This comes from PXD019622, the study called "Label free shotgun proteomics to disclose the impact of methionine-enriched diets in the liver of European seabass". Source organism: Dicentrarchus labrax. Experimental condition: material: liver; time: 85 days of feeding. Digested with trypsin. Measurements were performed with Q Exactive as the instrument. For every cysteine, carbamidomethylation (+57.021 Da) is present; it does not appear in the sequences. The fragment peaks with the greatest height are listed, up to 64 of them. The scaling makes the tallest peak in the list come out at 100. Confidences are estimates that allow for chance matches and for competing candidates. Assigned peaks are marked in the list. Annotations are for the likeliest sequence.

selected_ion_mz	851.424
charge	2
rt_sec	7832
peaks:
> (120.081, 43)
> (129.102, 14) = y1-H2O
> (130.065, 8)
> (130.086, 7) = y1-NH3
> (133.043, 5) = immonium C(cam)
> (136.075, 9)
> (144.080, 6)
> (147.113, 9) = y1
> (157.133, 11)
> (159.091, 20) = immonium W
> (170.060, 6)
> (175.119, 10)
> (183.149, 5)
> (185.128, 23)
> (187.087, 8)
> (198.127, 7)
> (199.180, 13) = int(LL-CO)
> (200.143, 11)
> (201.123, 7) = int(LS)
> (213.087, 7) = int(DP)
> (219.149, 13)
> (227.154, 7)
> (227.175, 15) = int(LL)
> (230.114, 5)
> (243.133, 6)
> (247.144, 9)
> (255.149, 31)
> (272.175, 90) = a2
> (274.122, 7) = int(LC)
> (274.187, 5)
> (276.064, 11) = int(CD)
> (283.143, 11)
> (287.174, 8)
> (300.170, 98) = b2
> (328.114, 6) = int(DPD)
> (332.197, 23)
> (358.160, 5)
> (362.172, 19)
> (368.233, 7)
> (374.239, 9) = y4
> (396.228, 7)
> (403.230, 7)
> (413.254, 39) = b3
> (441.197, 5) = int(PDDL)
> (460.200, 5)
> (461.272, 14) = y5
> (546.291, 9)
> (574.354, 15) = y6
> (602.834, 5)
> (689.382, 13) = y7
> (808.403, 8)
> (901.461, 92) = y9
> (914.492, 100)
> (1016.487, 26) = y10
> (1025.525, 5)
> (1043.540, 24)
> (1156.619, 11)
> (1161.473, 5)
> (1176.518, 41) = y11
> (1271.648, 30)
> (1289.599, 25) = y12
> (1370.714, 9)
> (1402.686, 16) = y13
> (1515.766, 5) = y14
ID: WLLLCDPDDLSAGVK - good
PTMs: only the fixed ones; Calculated mass: 1700.8444 Da; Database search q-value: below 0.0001; Protein match: Dysferlin, limb girdle muscular dystrophy 2B (autosomal recessive) (dysf, A0A8C4H4J8); Position in protein: 340-354; Organism: Dicentrarchus labrax; Observed mass: 1700.833 Da; Order not fixed by the main ion series: P7-D8, A12-V14
Likely co-fragmented peptide: AIFVDLEPSVIDEVR (2+, m/z 851.46): y1 175.119, b2 185.128, y2 274.187, b3 332.197, y3 403.230, b5 546.291, y8 914.492, y9 1043.540, y10 1156.619, y11 1271.648, y12 1370.714